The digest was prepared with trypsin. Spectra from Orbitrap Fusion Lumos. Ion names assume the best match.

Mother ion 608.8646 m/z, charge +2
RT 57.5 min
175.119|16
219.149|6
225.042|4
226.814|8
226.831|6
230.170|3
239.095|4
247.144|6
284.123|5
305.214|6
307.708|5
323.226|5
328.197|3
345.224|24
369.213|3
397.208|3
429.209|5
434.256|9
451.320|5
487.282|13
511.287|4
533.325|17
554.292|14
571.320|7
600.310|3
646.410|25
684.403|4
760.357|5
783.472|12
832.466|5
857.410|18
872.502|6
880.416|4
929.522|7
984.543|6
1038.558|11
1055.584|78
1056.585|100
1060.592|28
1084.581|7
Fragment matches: y1 +R = 175.119 | y3 +GI = 345.224 | y5 +PE = 571.320 | y6 +L = 684.403 | y7 +V = 783.472 | b1 +(tmtpro)-E = 434.256 | b2 +V = 533.325 | b3 +L = 646.410 | b5 +PE = 872.502 | b6 +G = 929.522 | y3-17 = 328.197 | y5-17 = 554.292 | int. PEG = 284.123 | int. LPEG = 397.208 | tag ion = 305.214
Likeliest peptide: (tmtpro)-EVLPEGIR
Estimated probability: 0.99
Formula: C48[13C]7H94N12[15N]2O16; Theoretical neutral mass: 1215.7148 Da; Mass error: -0.1 ppm; Backbone bonds with an ion: 6 of 7; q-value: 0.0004